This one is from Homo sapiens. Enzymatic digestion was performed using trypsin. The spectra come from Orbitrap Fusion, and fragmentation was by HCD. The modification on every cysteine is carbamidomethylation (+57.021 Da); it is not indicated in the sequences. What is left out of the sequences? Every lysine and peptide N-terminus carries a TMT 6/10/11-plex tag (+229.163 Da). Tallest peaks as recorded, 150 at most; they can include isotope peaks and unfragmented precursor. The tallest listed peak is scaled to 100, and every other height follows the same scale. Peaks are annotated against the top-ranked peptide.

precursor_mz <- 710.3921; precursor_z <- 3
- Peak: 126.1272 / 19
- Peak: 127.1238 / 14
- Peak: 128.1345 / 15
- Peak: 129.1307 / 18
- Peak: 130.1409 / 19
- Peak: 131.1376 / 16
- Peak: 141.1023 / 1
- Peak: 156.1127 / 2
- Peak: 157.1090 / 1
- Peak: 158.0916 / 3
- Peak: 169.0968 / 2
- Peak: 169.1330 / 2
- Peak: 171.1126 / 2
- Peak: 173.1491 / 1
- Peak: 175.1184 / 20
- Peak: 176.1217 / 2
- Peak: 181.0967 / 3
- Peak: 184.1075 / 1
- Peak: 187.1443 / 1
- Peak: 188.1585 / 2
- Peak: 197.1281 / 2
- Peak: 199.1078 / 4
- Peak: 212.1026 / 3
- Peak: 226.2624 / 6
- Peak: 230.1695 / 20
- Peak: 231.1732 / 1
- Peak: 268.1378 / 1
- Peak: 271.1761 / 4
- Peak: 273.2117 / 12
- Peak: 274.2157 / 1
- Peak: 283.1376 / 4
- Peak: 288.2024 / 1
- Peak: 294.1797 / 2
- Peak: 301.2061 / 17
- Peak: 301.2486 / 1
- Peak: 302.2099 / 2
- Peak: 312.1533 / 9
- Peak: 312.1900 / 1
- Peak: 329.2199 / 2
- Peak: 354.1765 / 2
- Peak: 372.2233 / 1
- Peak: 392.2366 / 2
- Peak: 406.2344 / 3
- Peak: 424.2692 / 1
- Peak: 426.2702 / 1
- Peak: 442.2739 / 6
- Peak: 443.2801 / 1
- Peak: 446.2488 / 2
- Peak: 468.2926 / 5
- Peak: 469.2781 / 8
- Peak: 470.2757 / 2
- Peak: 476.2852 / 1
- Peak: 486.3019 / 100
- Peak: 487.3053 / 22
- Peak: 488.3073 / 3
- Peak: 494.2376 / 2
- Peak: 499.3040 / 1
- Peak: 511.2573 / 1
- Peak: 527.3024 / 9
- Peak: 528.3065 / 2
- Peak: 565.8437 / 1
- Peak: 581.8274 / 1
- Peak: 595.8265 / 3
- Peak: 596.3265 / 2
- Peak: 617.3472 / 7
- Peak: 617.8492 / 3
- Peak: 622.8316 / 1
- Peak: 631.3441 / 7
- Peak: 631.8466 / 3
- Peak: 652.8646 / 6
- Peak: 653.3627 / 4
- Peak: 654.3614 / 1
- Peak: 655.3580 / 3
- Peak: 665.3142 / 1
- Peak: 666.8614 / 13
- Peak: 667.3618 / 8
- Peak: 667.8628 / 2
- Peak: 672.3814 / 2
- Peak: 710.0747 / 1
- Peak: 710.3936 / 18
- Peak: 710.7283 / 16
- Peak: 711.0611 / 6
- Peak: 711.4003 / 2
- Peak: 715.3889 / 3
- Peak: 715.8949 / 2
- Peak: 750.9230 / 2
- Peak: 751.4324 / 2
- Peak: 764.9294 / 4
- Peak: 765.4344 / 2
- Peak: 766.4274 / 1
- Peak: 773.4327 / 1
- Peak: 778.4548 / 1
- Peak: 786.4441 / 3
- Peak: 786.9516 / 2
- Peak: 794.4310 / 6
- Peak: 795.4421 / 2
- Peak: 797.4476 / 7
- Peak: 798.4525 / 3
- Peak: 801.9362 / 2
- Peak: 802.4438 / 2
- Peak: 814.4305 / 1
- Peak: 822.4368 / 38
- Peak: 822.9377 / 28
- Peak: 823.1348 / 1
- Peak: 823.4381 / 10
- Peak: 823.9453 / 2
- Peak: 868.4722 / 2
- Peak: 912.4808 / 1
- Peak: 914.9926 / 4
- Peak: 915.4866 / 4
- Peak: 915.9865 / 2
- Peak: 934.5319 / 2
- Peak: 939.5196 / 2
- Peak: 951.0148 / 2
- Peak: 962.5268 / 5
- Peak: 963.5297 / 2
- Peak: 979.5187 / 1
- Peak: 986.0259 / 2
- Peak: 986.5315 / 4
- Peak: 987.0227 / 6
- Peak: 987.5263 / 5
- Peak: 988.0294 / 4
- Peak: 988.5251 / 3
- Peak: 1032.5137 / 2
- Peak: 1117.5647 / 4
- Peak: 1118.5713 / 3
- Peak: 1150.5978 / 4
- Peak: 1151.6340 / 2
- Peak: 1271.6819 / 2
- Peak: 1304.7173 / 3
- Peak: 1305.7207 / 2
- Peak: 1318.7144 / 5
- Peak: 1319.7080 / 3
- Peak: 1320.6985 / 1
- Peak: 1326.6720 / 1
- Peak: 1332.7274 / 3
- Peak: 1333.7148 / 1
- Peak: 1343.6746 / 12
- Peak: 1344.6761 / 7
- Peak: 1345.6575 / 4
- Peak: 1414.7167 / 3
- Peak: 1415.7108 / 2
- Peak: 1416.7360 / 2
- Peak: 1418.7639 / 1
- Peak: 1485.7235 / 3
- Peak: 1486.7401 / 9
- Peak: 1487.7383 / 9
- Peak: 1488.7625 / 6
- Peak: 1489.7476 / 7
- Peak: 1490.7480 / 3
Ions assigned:
- y(1) +R, 175.12
- y(2) +L, 288.20
- y(4) +PT, 486.30
- y(7) +PVD, 797.45
- y(9) +AA, 939.52
- y(13), 1318.71
- y(15)++ +QR, 801.94
- y(17)++ +PE, 914.99
- b(1) +A, 301.21
- b(3) +PE, 527.30
- b(4) +Q, 655.36
- b(5)++ +R, 406.23
- b(9)++, 595.83
- b(10)++ +A, 631.34
- b(11) +A, 1332.73
- b(11)++, 666.86
- b(12)++ +P, 715.39
- b(13)++ +V, 764.93
- b(14)++ +D, 822.44
- y(1)-H2O, 157.11
- y(1)-NH3, 158.09
- y(2)-NH3, 271.18
- y(3)-NH3, 372.22
- y(4)-H2O, 468.29
- y(4)-NH3, 469.28
- b(5)-NH3, 794.43
- b(6)-NH3++, 446.25
- b(7)-NH3, 962.53
- b(10)-NH3++, 622.83
- b(16)-H2O++, 912.48
- a(1), 273.21
- a(3), 499.30
- a(11), 1304.72
- precursor+++, 710.39
- internal PA-CO, 141.10
- internal PA, 169.10
- internal PV-CO, 169.13
- internal PT-CO, 171.11
- internal PT-H2O, 181.10
- internal PN-CO, 184.11
- internal PV, 197.13
- internal PT, 199.11
- internal PN, 212.10
- internal APN, 283.14
- internal PTL-H2O, 294.18
- internal PVD, 312.15
- internal PTL, 312.19
- internal APNA, 354.18
- internal PEQR, 511.26
- tag ion, 230.17
- reporter ion, 126.13
- reporter ion, 127.12
- reporter ion, 128.13
- reporter ion, 129.13
- reporter ion, 130.14
- reporter ion, 131.14
- y(1) isotope, 176.12
- tag ion isotope, 231.17
- a(1) isotope, 274.22
- b(1) isotope, 302.21
- y(4) isotope, 487.31
- y(4) 2nd isotope, 488.31
- b(3) isotope, 528.31
- b(9)++ isotope, 596.33
- b(10)++ isotope, 631.85
- b(11)++ isotope, 667.36
- b(11)++ 2nd isotope, 667.86
- precursor+++ isotope, 710.73
- precursor+++ 2nd isotope, 711.06
- precursor+++ 3rd isotope, 711.40
- b(12)++ isotope, 715.89
- b(13)++ isotope, 765.43
- y(7) isotope, 798.45
- y(15)++ isotope, 802.44
- b(14)++ isotope, 822.94
- b(14)++ 2nd isotope, 823.44
- b(14)++ 3rd isotope, 823.95
- y(17)++ isotope, 915.49
- y(17)++ 2nd isotope, 915.99
- b(7)-NH3 isotope, 963.53
- a(11) isotope, 1305.72
- y(13) isotope, 1319.71
Leading candidate: APEQRPAPNAAPVDPTLR
Assignment confidence: near certain, 99%
Formula: C90[13C]4H154N27[15N]O28
Monoisotopic mass: 2128.1592 Da
Error: -2.2 ppm
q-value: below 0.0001
From protein: Parafibromin (CDC73, Q6P1J9)
Precursor neutral mass: 2128.154 Da